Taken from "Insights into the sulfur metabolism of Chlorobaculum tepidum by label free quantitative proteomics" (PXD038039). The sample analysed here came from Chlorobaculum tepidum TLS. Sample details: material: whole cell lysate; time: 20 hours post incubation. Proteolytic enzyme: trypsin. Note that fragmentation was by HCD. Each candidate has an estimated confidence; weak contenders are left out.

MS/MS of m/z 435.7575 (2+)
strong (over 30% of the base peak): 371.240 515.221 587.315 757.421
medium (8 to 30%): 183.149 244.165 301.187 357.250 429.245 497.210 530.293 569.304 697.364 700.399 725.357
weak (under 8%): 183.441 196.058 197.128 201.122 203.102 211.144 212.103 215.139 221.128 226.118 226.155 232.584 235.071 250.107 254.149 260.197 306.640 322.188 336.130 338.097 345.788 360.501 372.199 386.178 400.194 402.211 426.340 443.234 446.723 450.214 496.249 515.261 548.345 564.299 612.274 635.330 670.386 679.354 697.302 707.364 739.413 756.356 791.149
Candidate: LGIGTGAGPK, probability 0.99
Error: +3.9 ppm
Share of listed intensity explained: 43%
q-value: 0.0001
Matched peaks: 587.32 = y7+ | 757.42 = y9+ | 700.40 = y8+ | 301.19 = y3+ | 244.17 = y2+ | 429.25 = y5+ | 530.29 = y6+ | 569.30 = y7-H2O+ | 739.41 = y9-H2O+ | 226.16 = y2-H2O+ | 226.12 = int(AGP)